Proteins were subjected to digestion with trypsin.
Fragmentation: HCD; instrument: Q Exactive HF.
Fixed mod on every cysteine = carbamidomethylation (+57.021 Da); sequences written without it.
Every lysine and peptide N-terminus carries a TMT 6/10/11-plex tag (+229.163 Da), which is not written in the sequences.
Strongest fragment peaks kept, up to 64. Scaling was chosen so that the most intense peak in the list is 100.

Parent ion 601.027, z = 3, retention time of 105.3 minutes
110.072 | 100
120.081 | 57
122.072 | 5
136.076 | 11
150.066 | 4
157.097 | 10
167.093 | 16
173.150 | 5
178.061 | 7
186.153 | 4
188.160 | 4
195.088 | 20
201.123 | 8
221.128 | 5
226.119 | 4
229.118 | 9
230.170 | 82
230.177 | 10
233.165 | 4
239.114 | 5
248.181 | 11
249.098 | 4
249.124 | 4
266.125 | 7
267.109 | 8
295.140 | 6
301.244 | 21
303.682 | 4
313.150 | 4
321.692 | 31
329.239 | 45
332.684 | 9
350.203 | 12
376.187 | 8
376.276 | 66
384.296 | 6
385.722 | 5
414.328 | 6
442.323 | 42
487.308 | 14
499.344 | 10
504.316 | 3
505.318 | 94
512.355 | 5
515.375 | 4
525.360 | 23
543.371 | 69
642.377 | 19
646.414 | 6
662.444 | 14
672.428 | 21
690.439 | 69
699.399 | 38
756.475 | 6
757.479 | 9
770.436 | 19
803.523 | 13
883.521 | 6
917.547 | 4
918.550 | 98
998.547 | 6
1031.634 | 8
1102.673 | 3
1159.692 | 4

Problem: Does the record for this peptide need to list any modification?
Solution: Negative.

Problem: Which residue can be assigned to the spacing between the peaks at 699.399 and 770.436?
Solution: The residue mass of alanine (A) is 71.037, which matches the gap of 71.037.

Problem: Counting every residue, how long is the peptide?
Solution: 12 residues.

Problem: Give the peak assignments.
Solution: y1 +K (376.276) | y2 +E (505.318) | y3 +H (642.377) | y3(2+) (321.692) | y4 +G (699.399) | y4(2+) (350.203) | y5 +A (770.436) | y5(2+) (385.722) | y6 +L (883.521) | y7 +D (998.547) | b1 +V (329.239) | b2 +I (442.323) | b3 +T (543.371) | b4 +F (690.439) | b5 +I (803.523) | b6 +D (918.550) | b7 +L (1031.634) | b8 +A (1102.673) | b9 +G (1159.692) | y2-H2O (487.308) | b3-H2O (525.360) | b4-H2O (672.428) | a1 (301.244) | a2 (414.328) | a3 (515.375) | a4 (662.444) | int GH-CO (167.093) | int GH (195.088) | int ID-CO (201.123) | int TF-CO (221.128) | int ID (229.118) | int HE-CO (239.114) | int HE-H2O (249.098) | int TF (249.124) | int AGH (266.125) | int HE (267.109) | int FID (376.187) | imm(H) (110.072) | imm(F) (120.081) | cleaved tag (230.170)

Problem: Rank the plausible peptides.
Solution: VITFIDLAGHEK
Posterior probability: 0.99

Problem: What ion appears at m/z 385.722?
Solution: m/z 385.722, ion y5(2+), the last 5 residues (AGHEK), charge 2+.

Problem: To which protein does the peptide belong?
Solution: GTP-binding protein 1 (GTPBP1, O00178), residues 247 to 258.